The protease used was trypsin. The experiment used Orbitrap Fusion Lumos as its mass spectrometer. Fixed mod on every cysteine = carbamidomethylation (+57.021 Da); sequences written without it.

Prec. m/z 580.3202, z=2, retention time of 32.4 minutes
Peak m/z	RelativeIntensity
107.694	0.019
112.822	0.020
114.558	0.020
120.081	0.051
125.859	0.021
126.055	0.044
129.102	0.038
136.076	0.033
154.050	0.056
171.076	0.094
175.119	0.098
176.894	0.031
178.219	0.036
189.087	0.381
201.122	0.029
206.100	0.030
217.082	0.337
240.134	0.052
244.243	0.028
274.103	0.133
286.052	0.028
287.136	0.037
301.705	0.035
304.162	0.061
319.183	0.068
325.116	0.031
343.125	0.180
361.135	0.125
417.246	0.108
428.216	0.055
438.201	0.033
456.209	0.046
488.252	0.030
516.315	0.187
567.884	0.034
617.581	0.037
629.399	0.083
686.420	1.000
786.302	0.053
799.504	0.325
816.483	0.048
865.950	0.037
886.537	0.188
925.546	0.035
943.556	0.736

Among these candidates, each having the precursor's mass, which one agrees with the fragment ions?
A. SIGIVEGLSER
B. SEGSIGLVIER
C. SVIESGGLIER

Candidate B: SEGSIGLVIER. The matched b and y ions number 3 for A, 12 for B and 3 for C.

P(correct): 0.99
Annotated peaks: 686.42 (y6), 943.56 (y9), 189.09 (a2), 217.08 (b2), 799.50 (y7), 886.54 (y8), 516.32 (y4), 343.13 (b4-H2O), 274.10 (b3), 361.14 (b4), 417.25 (y3), 175.12 (y1), 629.40 (y5), 304.16 (y2), 456.21 (b5-H2O), 287.14 (y2-NH3), 925.55 (y9-H2O), 201.12 (internal-SI)